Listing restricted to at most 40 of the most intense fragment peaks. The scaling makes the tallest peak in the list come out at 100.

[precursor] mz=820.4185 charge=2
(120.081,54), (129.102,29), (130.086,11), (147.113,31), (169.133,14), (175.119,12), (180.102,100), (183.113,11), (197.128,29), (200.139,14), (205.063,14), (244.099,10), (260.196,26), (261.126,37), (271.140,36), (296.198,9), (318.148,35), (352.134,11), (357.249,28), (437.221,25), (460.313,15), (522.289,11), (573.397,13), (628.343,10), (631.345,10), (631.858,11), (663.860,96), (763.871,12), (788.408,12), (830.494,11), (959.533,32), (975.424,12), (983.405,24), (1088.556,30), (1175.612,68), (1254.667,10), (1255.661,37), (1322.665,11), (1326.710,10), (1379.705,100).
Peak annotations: 120.081 immonium F; 129.102 y1-H2O; 130.086 y1-NH3; 147.113 y1; 197.128 b2-CH4SO; 205.063 int M[Oxidation]G; 260.196 y2; 261.126 b2; 318.148 b3; 352.134 int M[Oxidation]GF; 460.313 y4; 573.397 y5; 763.871 y13²⁺; 830.494 y7; 959.533 y8; 1175.612 y10; 1322.665 y11; 1379.705 y12
Best match: IM[Oxidation]GFSEEEQLSILK [very high]
Formula: C72H118N16O25S; Calculated monoisotopic mass: 1638.8175 Da; Matched intensity: 50%; Species: Homo sapiens

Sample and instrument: The biological material was derived from Homo sapiens. Recorded for this sample: fraction: 06. The peptide ions were fragmented by HCD.